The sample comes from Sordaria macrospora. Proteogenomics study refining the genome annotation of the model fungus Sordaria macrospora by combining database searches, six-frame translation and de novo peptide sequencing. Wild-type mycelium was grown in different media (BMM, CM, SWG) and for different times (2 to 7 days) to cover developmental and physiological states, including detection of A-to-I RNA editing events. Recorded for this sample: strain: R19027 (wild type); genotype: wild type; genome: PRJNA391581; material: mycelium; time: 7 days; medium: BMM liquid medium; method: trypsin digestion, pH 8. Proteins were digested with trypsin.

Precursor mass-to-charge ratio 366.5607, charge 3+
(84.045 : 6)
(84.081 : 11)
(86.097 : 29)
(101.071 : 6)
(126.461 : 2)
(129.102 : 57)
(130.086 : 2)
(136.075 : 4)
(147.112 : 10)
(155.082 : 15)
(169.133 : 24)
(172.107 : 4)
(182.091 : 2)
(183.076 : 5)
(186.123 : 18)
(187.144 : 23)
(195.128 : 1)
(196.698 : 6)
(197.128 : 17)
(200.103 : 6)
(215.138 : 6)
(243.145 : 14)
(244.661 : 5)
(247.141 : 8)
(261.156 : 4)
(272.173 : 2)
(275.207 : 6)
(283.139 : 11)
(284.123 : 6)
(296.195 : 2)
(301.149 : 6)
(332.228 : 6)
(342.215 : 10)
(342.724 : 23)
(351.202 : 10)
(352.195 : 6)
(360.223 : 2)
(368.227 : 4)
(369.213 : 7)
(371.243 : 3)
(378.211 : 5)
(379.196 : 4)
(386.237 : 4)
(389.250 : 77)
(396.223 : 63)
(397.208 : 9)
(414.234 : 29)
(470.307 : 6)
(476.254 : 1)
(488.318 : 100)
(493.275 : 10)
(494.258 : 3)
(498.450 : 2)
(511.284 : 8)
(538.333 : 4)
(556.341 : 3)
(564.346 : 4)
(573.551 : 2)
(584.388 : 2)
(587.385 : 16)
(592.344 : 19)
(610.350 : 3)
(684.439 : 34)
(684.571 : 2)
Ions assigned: immonium Q-NH3 at 84.045, immonium K-NH3 at 84.081, immonium L/I at 86.097, a1 at 101.071, y1-H2O at 129.102, y1-NH3 at 130.086, y1 at 147.112, PV-CO internal at 169.133, a2 at 172.107, b2-H2O at 182.091, b2-NH3 at 183.076, GK internal at 186.123, TL-CO internal at 187.144, y4^2+ at 195.128, PV internal at 197.128, b2 at 200.103, TL internal at 215.138, GGK internal at 243.145, y5^2+ at 244.661, y2 at 275.207, b3-H2O at 283.139, b3-NH3 at 284.123, PVV internal at 296.195, b3 at 301.149, y3 at 332.228, VGGK internal at 342.215, y7^2+ at 342.724, a4 at 386.237, y4 at 389.250, b4-H2O at 396.223, b4-NH3 at 397.208, b4 at 414.234, y5 at 488.318, b5-H2O at 493.275, b5-NH3 at 494.258, b5 at 511.284, PVVGGK internal at 538.333, y6 at 587.385, b6-H2O at 592.344, b6 at 610.350, y7 at 684.439
Interpretation: QATLPVVGGKK
Estimated confidence: 0.99
Modifications: none; Elemental formula: C49H88N14O14; Precursor error: -0.2 ppm; Explained intensity: 87%; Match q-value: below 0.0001; Observed mass: 1096.660 Da